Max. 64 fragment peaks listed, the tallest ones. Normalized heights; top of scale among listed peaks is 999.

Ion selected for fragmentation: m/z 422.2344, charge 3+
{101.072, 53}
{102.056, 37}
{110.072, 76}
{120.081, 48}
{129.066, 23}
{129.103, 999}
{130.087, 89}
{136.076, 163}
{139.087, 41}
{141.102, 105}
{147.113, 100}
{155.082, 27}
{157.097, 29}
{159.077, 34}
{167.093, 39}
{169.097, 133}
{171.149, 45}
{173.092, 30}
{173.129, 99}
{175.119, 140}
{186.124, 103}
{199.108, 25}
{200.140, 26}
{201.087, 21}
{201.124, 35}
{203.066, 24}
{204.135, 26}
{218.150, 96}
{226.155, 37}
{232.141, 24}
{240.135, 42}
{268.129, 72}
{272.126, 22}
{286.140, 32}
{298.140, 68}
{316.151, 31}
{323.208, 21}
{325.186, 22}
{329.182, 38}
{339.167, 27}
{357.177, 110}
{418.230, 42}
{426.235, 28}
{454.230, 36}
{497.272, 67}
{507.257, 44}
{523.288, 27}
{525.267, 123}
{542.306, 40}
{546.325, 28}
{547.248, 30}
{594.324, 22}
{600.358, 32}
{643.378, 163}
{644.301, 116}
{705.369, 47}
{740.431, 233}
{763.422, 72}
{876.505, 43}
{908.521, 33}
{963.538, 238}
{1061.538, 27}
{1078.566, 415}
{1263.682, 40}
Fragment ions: y1 +K 147.113, y2 +A 218.150, y4 +AE 418.230, y5 +K 546.325, y6 +P 643.378, y7 +P 740.431, y9 +PA 908.521, b1 +[+27.9949]-K 157.097, b2 +E 286.140, b3 +A 357.177, b4 +P 454.230, b5 +A 525.267, y1-NH3 130.087, y2-H2O 200.140, y2-NH3 201.124, b2-H2O 268.129, b3-H2O 339.167, b5-H2O 507.257, a1 129.103, a3 329.182, a4 426.235, a5 497.272, int(AP-CO) 141.102, int(AP) 169.097, int(EA-CO) 173.092, int(EA) 201.087, int(PK) 226.155, int(APA) 240.135, int(AEA) 272.126, int(EAP) 298.140, int(PPK) 323.208, int(PPKAE) 523.288, int(PPKAEA) 594.324, immonium E 102.056
Ranking:
  [+27.9949]-KEAPAPPKAEAK	90%
PTMs: formylation on the N-terminus
Precursor mass error: -0.7 ppm
Share of listed intensity explained: 58%
Bonds covered: 10 of 11
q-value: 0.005
Source protein: Large ribosomal subunit protein uL23 (Rpl23a, P62751)
Location: 7-18
Order not shown by the fragments: A9-E10

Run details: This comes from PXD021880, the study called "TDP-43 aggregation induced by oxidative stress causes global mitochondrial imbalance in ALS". The sample was prepared from Mus musculus. Digested with trypsin. Instrument of acquisition: Q Exactive HF. Note that fragments of known charge are reported as if singly charged.